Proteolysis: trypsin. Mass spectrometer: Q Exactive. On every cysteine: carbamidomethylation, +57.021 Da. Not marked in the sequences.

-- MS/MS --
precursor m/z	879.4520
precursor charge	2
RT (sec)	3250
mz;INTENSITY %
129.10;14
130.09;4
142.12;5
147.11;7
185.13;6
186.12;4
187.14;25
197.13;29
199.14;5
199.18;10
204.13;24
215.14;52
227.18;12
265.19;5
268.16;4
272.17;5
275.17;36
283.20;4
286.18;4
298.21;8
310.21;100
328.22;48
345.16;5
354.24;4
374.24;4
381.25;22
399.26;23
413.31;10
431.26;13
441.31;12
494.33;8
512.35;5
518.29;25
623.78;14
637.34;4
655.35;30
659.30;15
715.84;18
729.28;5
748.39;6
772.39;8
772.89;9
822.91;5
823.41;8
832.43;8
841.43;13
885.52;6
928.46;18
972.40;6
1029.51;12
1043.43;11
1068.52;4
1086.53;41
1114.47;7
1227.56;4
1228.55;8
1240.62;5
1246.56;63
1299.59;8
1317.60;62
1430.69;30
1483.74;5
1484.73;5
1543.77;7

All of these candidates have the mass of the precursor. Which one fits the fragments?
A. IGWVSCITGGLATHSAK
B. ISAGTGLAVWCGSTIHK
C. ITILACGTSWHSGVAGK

Answer: C

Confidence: 99%
Fragment matches: 129.10 [y1-18], 130.09 [y1-17], 147.11 [y1], 185.13 [internal-LA], 186.12 [y2-18], 187.14 [a2], 197.13 [b2-18], 199.18 [internal-IL-28], 204.13 [y2], 215.14 [b2], 227.18 [internal-IL], 275.17 [y3], 298.21 [internal-ILA], 310.21 [b3-18], 328.22 [b3], 345.16 [internal-LAC], 374.24 [y4], 399.26 [internal-TILA], 413.31 [a4], 431.26 [y5], 441.31 [b4], 494.33 [b5-18], 512.35 [b5], 518.29 [y6], 623.78 [y12(2+)], 637.34 [y7-18], 655.35 [y7], 659.30 [y13(2+)], 715.84 [y14(2+)], 772.39 [y15(2+)], 772.89 [y15(2+)+i], 822.91 [y16(2+)], 823.41 [y8-18], 841.43 [y8], 928.46 [y9], 1029.51 [y10], 1068.52 [y11-18], 1086.53 [y11], 1228.55 [y12-18], 1240.62 [b11], 1246.56 [y12], 1299.59 [y13-18], 1317.60 [y13], 1430.69 [y14], 1483.74 [b14], 1484.73 [b14+i], 1543.77 [y15]